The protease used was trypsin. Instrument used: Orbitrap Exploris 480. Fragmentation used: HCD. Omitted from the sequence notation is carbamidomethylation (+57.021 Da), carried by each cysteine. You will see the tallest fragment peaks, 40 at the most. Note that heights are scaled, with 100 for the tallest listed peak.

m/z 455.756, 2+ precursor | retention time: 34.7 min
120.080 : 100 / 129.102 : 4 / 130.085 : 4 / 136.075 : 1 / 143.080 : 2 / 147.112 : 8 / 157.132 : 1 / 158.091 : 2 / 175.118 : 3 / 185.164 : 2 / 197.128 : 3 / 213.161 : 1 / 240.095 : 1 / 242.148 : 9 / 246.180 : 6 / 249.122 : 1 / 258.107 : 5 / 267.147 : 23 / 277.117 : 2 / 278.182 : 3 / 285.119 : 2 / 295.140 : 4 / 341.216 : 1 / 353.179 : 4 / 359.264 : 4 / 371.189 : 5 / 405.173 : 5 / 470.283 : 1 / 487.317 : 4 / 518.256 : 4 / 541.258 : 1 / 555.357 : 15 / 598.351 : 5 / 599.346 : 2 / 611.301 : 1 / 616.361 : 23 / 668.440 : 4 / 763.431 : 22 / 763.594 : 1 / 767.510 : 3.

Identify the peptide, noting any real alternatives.
1. FFEQLVK 0.99

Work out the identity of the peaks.
imm. F 120.080 | a2+ 267.147 | y5+ 616.361 | y6+ 763.431 | internal QL 242.148 | y1+ 147.112 | y2+ 246.180 | internal EQL 371.189 | internal FEQ 405.173 | internal EQ 258.107 | y5-H2O+ 598.351 | y3+ 359.264 | internal FEQL 518.256 | internal EQL-H2O 353.179 | y4+ 487.317 | y1-NH3+ 130.085 | b2+ 295.140 | y1-H2O+ 129.102 | internal FE 277.117 | internal EQ-H2O 240.095 | internal QLV 341.216 | internal FE-CO 249.122

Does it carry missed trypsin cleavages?
No site was missed.

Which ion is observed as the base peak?
The identity of the m/z 120.080 peak is imm. F: the immonium ion of phenylalanine.